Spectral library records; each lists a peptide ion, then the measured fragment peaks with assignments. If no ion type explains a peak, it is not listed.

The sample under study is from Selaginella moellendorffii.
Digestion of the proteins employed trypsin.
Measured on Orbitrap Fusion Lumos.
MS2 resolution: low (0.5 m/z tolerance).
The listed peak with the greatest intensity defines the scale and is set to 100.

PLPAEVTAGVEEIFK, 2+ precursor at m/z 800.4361
695.57 100 [y13(2+)];
1390.04 31 [y13];
1391.03 28 [y13 iso1];
821.69 28 [y7];
993.77 27 [y9];
994.77 19 [y9 iso1];
1092.85 14 [y10];
892.73 13 [y8];
822.70 13 [y7 iso1];
1093.82 11 [y10 iso1];
779.69 10 [b8];
893.71 8 [y8 iso1];
1221.92 8 [y11];
607.56 7 [b6];
665.56 7 [y5];
1222.89 6 [y11 iso1];
780.74 6 [b8 iso1];
761.67 6 [b8-18];
708.62 5 [b7];
764.67 5 [y6];
1064.83 4 [b11];
1204.87 4 [y11-17];
508.52 4 [b5];
666.55 4 [y5 iso1];
536.50 4 [y4]
Assignment confidence: 0.99

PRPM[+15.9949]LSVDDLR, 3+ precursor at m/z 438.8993
514.56 100 [b9(2+)];
349.95 76 [b6(2+)];
288.27 73 [y2];
518.39 69 [y4];
617.46 62 [y5];
433.01 46 [p-18(3+)];
390.44 32 [b7-18(2+)];
531.50 32 [y9(2+)];
505.50 30 [b9-18(2+)];
399.53 26 [b7(2+)];
618.54 24 [y5 iso1];
403.39 21 [y3];
519.37 20 [y4 iso1];
306.42 19 [b5(2+)];
611.47 19 [b5];
704.55 18 [y6];
498.40 16 [b4];
698.56 14 [b6]
Assignment confidence: 0.99